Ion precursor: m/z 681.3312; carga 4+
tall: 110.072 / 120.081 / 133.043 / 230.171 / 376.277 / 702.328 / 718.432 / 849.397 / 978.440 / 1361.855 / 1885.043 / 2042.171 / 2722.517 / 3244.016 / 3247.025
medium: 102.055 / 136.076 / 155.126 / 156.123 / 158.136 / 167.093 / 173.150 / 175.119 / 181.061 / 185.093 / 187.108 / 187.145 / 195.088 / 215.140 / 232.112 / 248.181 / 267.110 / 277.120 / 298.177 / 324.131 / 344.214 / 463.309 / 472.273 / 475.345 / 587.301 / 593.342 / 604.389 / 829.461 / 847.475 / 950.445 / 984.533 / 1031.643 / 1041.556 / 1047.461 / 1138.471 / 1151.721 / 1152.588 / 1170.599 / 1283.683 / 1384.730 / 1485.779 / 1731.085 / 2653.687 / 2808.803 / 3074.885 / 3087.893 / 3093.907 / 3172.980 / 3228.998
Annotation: 376.277: y_1 | 475.345: y_2 | 604.389: y_3 | 718.432: y_4 | 847.475: y_5 | 984.533: y_6 | 1041.556: y_7 | 1170.599: y_8 | 1283.683: y_9 | 1384.730: y_10 | 1485.779: y_11 | 344.214: b_1 | 472.273: b_2 | 587.301: b_3 | 702.328: b_4 | 849.397: b_5 | 978.440: b_6 | 1138.471: b_7 | 829.461: y_5-18 | 1152.588: y_8-18 | 950.445: a_6 | 167.093: internal GH-28 | 187.145: internal TL-28 | 195.088: internal GH | 215.140: internal TL | 267.110: internal HE | 277.120: internal FE | 324.131: internal EGH | 102.055: imm. E | 110.072: imm. H | 120.081: imm. F | 133.043: imm. C(cam) | 230.171: cleaved tag
Top candidate: (tmt)-NQDDFEC(cam)VTTLEGHENEVK(tmt)
Estimated probability: 0.99
Also possible: nothing close
Mods: a TMT 6/10/11-plex tag on the N-terminus, carbamidomethylation on C7 and a TMT 6/10/11-plex tag on K19
Theoretical neutral mass: 2721.2958 Da
Matched intensity: 57%
Bond coverage: 18 of 18
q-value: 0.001
From protein: Probable cytosolic iron-sulfur protein assembly protein CIAO1 (CIAO1, O76071)
Residues: 91-109
Order taken from the database: none

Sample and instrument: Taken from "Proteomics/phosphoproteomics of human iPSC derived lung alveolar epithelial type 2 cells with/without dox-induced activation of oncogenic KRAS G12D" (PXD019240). Species sampled: Homo sapiens. Conditions of this sample: strain: iPSC line with NKX2-1 GFP and SFTPC tdTomato reporters; material: iPSC-derived alveolar epithelial type 2 cells; genotype: doxycycline-inducible KRAS G12D in AAVS1; extract: whole proteome; tmt mix: doxycycline vs vehicle. Peptides were produced with trypsin as the protease. Mass spectrometer used: Q Exactive HF-X. Processing: isotope clusters collapsed and converted to charge 1; other peaks left as measured.